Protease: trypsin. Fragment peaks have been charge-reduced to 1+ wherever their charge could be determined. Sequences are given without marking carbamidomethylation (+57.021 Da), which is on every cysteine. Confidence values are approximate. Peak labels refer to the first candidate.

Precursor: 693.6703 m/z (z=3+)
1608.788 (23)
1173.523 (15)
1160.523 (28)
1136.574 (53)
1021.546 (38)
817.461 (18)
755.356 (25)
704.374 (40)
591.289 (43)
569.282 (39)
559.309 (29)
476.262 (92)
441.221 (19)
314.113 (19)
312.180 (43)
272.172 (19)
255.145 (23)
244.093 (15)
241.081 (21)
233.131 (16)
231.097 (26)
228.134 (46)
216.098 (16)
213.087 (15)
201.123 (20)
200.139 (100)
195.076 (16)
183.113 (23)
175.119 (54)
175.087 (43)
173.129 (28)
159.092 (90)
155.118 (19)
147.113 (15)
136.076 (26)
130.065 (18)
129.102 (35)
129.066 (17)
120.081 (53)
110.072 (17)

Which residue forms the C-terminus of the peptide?
Arginine (R).

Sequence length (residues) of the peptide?
Residues: 18.

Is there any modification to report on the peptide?
Yes, report deamidation on N9.

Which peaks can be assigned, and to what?
175.12 -> y(1) +R | 272.17 -> y(2) +P | 476.26 -> y(4) +GF | 591.29 -> y(5) +D | 704.37 -> y(6) +L | 817.46 -> y(7) +L | 1021.55 -> y(9) +GF | 1136.57 -> y(10) +N[+0.9840] | 1608.79 -> y(14) | 228.13 -> b(2) +NL | 255.15 -> y(2)-NH3 | 200.14 -> a(2) | 216.10 -> internal DQ-CO | 244.09 -> internal DQ | 120.08 -> F immonium

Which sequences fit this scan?
NLDQPSCKN[+0.9840]GFLLDGFPR
Est. probability: 99%

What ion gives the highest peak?
m/z 200.139, ion a(2), the first 2 residues (NL), charge 1+, minus CO.